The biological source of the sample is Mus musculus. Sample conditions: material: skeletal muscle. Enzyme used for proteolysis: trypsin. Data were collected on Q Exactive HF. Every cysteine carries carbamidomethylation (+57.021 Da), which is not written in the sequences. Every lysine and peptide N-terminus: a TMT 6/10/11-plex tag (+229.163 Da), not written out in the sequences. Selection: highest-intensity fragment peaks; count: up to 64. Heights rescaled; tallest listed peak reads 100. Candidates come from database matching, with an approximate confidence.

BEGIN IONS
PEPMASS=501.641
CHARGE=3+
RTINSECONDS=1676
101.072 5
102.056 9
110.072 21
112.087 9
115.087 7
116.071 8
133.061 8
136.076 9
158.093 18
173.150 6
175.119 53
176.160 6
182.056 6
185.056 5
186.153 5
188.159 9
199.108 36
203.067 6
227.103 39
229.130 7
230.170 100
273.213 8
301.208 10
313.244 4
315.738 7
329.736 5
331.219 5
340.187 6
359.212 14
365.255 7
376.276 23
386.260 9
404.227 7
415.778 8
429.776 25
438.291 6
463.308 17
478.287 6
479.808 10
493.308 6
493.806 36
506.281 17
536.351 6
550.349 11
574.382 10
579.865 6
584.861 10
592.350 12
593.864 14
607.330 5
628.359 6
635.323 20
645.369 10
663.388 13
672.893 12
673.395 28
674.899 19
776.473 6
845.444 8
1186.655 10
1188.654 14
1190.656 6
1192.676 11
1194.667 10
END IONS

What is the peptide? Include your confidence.
AKAEQLSAAR
How sure: 0.99

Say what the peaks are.
intact tag = 230.170; y1 = 175.119; b5²⁺ = 493.806; b4²⁺ = 429.776; y1-NH3 = 158.093; b7²⁺ = 593.864; b6²⁺ = 550.349; b1 = 301.208; b7-H2O²⁺ = 584.861; y6 = 645.369; imm E = 102.056; imm R-NH3 = 112.087; y8 = 845.444; a1 = 273.213; y2-NH3 = 229.130; b3²⁺ = 365.255; y4 = 404.227; imm Q = 101.072; b2²⁺ = 329.736

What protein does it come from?
Spectrin beta chain, erythrocytic (Sptb, P15508), residues 1362 to 1371.

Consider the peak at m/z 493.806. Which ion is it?
m/z 493.806 is b5²⁺: the first 5 residues (AKAEQ), charge 2+.